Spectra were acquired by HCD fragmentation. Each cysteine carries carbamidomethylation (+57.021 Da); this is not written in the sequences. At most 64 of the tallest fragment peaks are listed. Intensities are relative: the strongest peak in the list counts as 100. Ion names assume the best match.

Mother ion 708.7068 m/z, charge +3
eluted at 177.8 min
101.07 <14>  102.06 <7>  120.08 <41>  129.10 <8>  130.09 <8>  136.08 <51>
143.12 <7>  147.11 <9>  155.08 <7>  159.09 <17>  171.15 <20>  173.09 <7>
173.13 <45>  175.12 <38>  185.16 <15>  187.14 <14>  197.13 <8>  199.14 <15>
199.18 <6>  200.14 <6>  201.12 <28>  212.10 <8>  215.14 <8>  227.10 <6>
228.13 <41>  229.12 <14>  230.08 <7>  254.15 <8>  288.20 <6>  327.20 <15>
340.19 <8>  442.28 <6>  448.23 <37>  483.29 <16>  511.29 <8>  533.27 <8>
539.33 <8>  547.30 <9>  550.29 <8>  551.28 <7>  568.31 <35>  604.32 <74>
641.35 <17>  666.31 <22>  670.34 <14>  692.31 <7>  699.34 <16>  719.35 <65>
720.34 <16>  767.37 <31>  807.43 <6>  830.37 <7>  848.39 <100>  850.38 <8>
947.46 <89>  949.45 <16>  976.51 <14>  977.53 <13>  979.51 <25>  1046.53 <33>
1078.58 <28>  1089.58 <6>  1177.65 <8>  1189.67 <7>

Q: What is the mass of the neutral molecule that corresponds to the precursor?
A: M = (m/z − 1.00728) × 3 = 2123.099 Da.

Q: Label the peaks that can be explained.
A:
102.06,Imm-E
155.08,internal GP
171.15,internal VV-CO
173.13,a2
175.12,y1
199.14,internal VV
201.12,b2
212.10,internal PN
229.12,internal VE
254.15,internal PGV
288.20,y2
448.23,y3
511.29,internal PNVSL
547.30,y4
550.29,b6-H2O
551.28,b6-NH3
568.31,b6
604.32,y5
719.35,y6
807.43,b9-H2O
830.37,y7-H2O
848.39,y7
947.46,y8
979.51,b11
1046.53,y9
1078.58,b12
1177.65,b13

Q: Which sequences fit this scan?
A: SIGPNVSLGPGVVVEDGVCIR (near certain)